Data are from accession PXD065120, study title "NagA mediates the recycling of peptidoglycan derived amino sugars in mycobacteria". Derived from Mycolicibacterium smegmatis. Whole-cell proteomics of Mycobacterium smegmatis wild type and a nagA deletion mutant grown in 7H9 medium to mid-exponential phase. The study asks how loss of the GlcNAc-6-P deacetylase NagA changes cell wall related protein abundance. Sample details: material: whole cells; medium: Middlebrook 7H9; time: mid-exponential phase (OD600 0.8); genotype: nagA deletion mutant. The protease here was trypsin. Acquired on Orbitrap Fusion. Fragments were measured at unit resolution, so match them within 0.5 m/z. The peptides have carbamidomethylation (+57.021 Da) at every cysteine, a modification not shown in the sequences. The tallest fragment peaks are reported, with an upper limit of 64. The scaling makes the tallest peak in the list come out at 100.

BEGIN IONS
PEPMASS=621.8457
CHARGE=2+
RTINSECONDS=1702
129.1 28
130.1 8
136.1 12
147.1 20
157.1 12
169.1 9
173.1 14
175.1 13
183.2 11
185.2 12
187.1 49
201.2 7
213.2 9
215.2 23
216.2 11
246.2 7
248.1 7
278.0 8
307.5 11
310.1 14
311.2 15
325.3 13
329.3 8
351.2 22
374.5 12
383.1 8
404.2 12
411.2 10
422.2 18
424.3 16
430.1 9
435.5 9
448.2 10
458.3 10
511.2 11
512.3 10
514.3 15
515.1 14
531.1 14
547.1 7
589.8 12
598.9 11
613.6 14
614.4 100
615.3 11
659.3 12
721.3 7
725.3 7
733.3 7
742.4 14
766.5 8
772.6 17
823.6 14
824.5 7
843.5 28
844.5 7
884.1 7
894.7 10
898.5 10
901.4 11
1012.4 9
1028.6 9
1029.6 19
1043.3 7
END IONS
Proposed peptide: TIASHNPVLYK
Probability correct: 80%
Close rivals: another sequence or form [20%]
Matched peaks: {"y1-H2O": 129.1, "imm Y": 136.1, "y1": 147.1, "a2": 187.1, "b2": 215.2, "y2": 310.1, "b7": 721.3, "y6": 733.3, "y9": 1028.6}